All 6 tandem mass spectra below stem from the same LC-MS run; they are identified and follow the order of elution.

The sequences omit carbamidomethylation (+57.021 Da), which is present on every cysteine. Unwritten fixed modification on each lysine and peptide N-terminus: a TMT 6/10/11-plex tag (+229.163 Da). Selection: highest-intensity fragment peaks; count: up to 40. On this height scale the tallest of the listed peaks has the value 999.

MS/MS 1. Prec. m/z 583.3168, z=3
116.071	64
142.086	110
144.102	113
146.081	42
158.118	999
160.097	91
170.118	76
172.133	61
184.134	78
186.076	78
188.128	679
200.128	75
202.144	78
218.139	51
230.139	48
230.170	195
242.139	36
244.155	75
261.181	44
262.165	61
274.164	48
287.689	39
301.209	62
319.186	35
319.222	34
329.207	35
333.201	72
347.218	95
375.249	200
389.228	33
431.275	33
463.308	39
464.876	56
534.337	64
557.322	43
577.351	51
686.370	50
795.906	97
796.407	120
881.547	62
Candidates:
* AQQEAERENSK (prob. 0.90)
Monoisotopic mass: 1746.9266 Da
Protein match: LIM domain only 7 (Lmo7, A0AAQ4VMW3)
Fragment annotation:
mz,ion
463.308,y2 +SK
577.351,y3 +N
301.209,b1 +A
557.322,b3 +QQ
686.370,b4 +E
230.170,cleaved tag

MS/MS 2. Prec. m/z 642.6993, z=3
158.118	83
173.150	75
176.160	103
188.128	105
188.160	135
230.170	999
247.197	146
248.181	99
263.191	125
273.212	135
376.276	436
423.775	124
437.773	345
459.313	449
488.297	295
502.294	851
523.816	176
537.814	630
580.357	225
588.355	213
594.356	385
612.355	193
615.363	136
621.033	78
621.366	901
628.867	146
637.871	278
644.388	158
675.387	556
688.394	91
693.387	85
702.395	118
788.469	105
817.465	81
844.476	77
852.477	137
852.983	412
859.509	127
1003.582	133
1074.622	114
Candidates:
* AKSEEALSEM(ox)K (prob. 0.99)
Monoisotopic mass: 1925.0748 Da
Protein match: Ankycorbin (Rai14, Q9EP71)
Fragment annotation:
mz,ion
376.276,y1 +K
852.477,y5
437.773,b4++
1003.582,b5 +E
502.294,b5++
1074.622,b6 +A
537.814,b6++
594.356,b7++ +L
637.871,b8++ +S
702.395,b9++ +E
459.313,y2-CH4SO
588.355,y3-CH4SO
675.387,y4-CH4SO
788.469,y5-CH4SO
859.509,y6-CH4SO
628.867,b8-H2O++
693.387,b9-H2O++
273.212,a1
621.366,precursor-CH4SO+++
230.170,cleaved tag

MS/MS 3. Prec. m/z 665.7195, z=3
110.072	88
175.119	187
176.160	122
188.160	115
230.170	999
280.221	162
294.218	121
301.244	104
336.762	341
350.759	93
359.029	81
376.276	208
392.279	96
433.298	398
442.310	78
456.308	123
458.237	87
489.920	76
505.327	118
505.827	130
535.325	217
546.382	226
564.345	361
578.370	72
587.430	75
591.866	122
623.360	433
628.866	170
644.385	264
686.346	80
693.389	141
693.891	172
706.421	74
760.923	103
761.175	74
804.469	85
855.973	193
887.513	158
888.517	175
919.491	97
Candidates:
* KIM(ox)QTDEEIGK (prob. 0.99)
Monoisotopic mass: 1994.1327 Da
Protein match: Dr1-associated corepressor (Drap1, Q9D6N5)
Fragment annotation:
mz,ion
376.276,y1 +K
433.298,y2 +G
546.382,y3 +I
804.469,y5 +EE
919.491,y6 +D
587.430,b1 +K
294.218,b1++
350.759,b2++ +I
644.385,precursor-CH4SO+++
230.170,cleaved tag

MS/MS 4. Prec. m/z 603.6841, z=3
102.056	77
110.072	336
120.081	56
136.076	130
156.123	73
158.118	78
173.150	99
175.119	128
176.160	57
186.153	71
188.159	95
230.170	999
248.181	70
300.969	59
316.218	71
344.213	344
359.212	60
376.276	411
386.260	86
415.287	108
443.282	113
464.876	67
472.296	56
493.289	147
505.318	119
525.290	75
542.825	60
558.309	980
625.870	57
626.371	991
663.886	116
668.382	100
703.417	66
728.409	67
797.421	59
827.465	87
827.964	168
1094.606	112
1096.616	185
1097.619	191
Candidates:
* NVDPKEYEK (prob. 0.99)
Monoisotopic mass: 1808.0288 Da
Protein match: Titin (Ttn, A2ASS6)
Fragment annotation:
mz,ion
376.276,y1 +K
505.318,y2 +E
668.382,y3 +Y
797.421,y4 +E
626.371,y6++ +PK
344.213,b1 +N
443.282,b2 +V
558.309,b3 +D
316.218,a1
415.287,a2
102.056,immonium E
136.076,immonium Y
230.170,cleaved tag

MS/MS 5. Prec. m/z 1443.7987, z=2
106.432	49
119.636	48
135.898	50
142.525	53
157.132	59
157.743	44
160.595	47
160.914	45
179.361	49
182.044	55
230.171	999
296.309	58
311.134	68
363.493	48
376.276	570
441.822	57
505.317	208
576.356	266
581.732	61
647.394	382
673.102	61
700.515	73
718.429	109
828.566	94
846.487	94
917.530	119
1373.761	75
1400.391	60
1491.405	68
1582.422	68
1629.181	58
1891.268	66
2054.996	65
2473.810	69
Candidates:
* LKQSAEEQAQAQAQAQAAAEK (prob. 0.90)
Monoisotopic mass: 2885.5815 Da
Protein match: Plectin (Plec, Q9QXS1)
Fragment annotation:
mz,ion
376.276,y1 +K
505.317,y2 +E
576.356,y3 +A
647.394,y4 +A
718.429,y5 +A
846.487,y6 +Q
917.530,y7 +A
700.515,b2 +LK
828.566,b3 +Q
230.171,cleaved tag

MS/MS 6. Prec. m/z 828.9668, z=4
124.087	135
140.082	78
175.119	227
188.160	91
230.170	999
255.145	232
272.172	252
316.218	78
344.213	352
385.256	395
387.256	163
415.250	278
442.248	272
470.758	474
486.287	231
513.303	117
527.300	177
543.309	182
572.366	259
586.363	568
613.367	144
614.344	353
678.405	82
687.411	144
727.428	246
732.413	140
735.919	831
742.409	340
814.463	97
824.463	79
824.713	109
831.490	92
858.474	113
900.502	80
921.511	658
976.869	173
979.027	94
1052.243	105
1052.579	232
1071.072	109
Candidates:
* NAAGAISKPSDSTGPITAKDEVELPR with an M+1 precursor (prob. 0.90)
Monoisotopic mass: 3310.8341 Da
Fragment annotation:
mz,ion
175.119,y1 +R
272.172,y2 +P
385.256,y3 +L
613.367,y5 +VE
742.409,y6 +E
921.511,y15++
979.027,y16++ +D
1071.072,y18++ +PS
344.213,b1 +N
415.250,b2 +A
486.287,b3 +A
543.309,b4 +G
614.344,b5 +A
727.428,b6 +I
814.463,b7 +S
586.363,b8++ +K
678.405,b10++ +PS
735.919,b11++ +D
858.474,b14++ +STG
900.502,b21+++
255.145,y2-NH3
316.218,a1
387.256,a2
824.463,precursor-NH3++++
230.170,cleaved tag
824.713,precursor-NH3++++ 13C

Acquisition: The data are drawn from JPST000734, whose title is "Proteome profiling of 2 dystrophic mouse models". The sample derives from Mus musculus. The sample: strain: C57BL/6 background; material: tibialis anterior muscle; health: mixed: healthy and Duchenne muscular dystrophy models; multiplexed genotypes: wild type, mdx, mdx52 (3 mice each); fraction: IEF fraction 71. Proteolytic enzyme: trypsin. These are HCD spectra acquired on Q Exactive.